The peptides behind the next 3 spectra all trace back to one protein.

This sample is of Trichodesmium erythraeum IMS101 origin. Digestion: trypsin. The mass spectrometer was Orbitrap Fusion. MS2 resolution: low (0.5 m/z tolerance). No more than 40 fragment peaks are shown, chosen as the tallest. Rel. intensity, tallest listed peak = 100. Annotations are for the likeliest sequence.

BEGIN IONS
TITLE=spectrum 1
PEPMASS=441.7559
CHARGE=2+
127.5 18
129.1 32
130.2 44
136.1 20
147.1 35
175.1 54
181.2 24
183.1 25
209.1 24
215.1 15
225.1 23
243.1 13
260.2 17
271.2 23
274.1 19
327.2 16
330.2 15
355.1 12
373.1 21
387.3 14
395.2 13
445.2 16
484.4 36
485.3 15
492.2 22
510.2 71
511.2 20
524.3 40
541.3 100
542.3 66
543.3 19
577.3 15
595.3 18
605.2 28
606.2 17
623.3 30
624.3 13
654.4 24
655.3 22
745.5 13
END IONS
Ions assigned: 129.1 y1-H2O, 147.1 y1, 225.1 b2, 243.1 y2-NH3, 260.2 y2, 355.1 y3-H2O, 373.1 y3 or y7++, 395.2 b4, 492.2 b5-H2O, 510.2 b5, 511.2 b5 isotope, 595.3 a6, 605.2 b6-H2O, 623.3 b6, 624.3 b6 isotope, 745.5 y7
Match: HSVADLLK
Probability: 99%
Could also be: none in contention

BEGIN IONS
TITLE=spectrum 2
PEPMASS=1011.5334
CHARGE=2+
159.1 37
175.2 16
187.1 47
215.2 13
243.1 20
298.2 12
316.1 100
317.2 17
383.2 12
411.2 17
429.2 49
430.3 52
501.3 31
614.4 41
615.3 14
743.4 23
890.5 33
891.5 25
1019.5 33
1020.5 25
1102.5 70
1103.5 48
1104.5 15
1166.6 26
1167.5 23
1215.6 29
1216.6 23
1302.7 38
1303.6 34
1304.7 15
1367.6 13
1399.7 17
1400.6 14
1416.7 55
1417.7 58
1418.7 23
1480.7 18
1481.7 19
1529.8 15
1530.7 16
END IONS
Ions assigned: 159.1 a2, 175.2 y1, 187.1 b2, 298.2 b3-H2O, 316.1 b3, 411.2 b4-H2O, 429.2 b4, 430.3 y4, 501.3 y5, 614.4 y6, 615.3 y6 isotope, 743.4 b7 or y7, 890.5 y8, 1019.5 y9, 1020.5 y9 isotope, 1166.6 y10, 1167.5 y10 isotope, 1480.7 y13, 1481.7 y13 isotope
Match: SVELLNSIM(+15.99)EFELAGVVR
Probability: 99%
Could also be: none in contention

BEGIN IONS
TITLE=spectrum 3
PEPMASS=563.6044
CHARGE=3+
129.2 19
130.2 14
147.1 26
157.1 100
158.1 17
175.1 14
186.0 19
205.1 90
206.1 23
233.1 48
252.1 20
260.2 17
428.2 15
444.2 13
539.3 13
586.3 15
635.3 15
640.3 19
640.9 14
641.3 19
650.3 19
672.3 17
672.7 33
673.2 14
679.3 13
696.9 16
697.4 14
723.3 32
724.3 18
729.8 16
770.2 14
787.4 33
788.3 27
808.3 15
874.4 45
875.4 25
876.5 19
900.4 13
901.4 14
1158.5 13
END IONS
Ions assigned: 147.1 y1, 205.1 a2, 233.1 b2, 260.2 y2, 635.3 y10-NH3++ or y10-H2O++, 650.3 y5, 672.7 y11++, 787.4 y6, 900.4 y7, 1158.5 y9
Match: TMIGQEELHNM(+15.99)EIK
Probability: 99%
Could also be: none in contention

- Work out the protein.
  Ferritin and Dps (Tery_2787, Q110V6).

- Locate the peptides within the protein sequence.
  SVELLNSIMEFELAGVVR (12-29), HSVADLLK (87-94), TMIGQEELHNMEIK (127-140).

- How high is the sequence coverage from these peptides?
  The protein has 159 residues and they cover 40 of them (25%).